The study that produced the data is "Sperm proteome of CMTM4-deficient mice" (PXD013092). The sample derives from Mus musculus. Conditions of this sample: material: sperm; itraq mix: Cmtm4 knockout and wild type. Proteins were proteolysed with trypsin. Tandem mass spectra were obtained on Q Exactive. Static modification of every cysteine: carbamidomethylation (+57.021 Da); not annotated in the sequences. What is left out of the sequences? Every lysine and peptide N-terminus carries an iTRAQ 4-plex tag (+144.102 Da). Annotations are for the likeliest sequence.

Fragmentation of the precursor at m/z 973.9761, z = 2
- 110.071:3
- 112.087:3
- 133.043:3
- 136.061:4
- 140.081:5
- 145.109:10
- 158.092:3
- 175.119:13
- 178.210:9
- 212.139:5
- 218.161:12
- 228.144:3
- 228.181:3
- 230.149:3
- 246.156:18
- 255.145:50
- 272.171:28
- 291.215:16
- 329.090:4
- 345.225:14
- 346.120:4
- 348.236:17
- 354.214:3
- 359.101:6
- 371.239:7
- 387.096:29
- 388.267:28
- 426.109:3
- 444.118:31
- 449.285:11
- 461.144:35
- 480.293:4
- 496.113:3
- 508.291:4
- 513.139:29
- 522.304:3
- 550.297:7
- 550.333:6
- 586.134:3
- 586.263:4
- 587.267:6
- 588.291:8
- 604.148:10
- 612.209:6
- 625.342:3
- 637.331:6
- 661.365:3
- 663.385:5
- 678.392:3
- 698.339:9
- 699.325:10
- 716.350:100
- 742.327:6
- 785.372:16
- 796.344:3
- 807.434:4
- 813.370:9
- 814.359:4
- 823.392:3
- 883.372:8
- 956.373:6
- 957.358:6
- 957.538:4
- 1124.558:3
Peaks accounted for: whole tag (145.109) | a1 (218.161) | b1 (246.156) | y1 (291.215) | b2 (345.225) | y2 (348.236) | y3 (449.285) | a3 (480.293) | b3 (508.291) | y4 (550.333) | b4 (637.331) | y5-NH3 (661.365) | y5 (678.392) | y6 (807.434) | b6 (823.392) | y9 (1124.558)
Sequence: TVYEADTSEEQTTGK (prob. 99%)
Modifications: only the fixed ones; Theoretical neutral mass: 1945.9360 Da; Precursor mass error: +0.8 ppm; Explained intensity: 20%; Organism: Mus musculus